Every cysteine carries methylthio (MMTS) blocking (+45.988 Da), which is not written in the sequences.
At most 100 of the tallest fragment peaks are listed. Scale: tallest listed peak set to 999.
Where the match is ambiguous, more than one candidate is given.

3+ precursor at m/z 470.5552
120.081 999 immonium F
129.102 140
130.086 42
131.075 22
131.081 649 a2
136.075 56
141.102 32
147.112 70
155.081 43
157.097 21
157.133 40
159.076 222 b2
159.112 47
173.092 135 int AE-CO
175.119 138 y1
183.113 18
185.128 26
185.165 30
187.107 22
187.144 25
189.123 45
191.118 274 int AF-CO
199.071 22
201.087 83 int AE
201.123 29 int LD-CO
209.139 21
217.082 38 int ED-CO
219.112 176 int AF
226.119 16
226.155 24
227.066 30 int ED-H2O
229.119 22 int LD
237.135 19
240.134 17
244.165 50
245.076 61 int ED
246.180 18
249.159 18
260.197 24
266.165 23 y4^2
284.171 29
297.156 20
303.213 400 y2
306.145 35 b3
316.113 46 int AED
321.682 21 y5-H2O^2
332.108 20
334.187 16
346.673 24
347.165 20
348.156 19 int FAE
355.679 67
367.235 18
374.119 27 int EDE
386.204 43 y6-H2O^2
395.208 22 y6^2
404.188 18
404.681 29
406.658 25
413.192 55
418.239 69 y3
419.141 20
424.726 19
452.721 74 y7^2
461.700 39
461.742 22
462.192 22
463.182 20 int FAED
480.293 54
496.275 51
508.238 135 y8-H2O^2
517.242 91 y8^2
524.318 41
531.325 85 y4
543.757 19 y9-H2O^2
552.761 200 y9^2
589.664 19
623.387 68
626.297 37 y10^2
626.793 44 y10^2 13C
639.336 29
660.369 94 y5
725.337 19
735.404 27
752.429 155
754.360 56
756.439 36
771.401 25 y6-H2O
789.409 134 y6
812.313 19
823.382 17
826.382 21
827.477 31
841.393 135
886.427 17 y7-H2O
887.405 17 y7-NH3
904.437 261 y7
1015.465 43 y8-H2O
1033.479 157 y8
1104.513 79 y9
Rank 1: SAFAEDEELDKR, 0.99
Modified residues: none
Calculated mass: 1408.6470 Da
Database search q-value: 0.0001
Stretches of unproven order: S1-A2

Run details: Sample source (organism): Marchantia polymorpha. Peptides were produced with trypsin as the protease. Data were collected with HCD fragmentation on Orbitrap Exploris 480.